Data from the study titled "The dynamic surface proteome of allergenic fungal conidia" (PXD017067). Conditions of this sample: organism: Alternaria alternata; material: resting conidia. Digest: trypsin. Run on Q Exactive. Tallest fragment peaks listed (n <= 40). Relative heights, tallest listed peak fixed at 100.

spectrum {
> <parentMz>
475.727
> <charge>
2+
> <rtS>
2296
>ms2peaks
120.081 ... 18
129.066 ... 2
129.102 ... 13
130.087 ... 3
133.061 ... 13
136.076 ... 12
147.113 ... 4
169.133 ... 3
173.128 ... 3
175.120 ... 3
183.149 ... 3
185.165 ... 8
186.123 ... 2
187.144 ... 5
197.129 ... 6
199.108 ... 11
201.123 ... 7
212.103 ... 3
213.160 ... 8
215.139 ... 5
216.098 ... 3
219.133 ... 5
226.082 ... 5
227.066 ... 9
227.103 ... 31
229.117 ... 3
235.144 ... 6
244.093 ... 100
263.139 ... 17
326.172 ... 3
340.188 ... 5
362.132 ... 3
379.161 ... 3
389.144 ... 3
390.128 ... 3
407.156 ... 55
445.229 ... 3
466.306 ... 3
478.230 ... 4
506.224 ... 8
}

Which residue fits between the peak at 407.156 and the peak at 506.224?
The two peaks differ by 99.068; this matches valine (V), residue mass 99.068.

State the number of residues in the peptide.
8 amino acid residues.

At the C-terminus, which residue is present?
Serine (S)

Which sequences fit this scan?
DQYVPEIS
Probability correct: 90%
Next best: nothing close

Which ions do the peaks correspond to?
219.133 = y2 +IS; 445.229 = y4 +PE; 244.093 = b2 +DQ; 407.156 = b3 +Y; 506.224 = b4 +V; 201.123 = y2-H2O; 226.082 = b2-H2O; 227.066 = b2-NH3; 389.144 = b3-H2O; 390.128 = b3-NH3; 216.098 = a2; 379.161 = a3; 478.230 = a4; 169.133 = internal-VP-CO; 197.129 = internal-VP; 199.108 = internal-PE-CO; 227.103 = internal-PE; 235.144 = internal-YV-CO; 263.139 = internal-YV; 326.172 = internal-VPE; 340.188 = internal-PEI; 136.076 = imm(Y)

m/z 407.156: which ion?
mz=407.156; ion=b3; description=the first 3 residues (DQY), charge 1+

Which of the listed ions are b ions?
b2, b3 and b4.

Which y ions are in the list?
y2 and y4.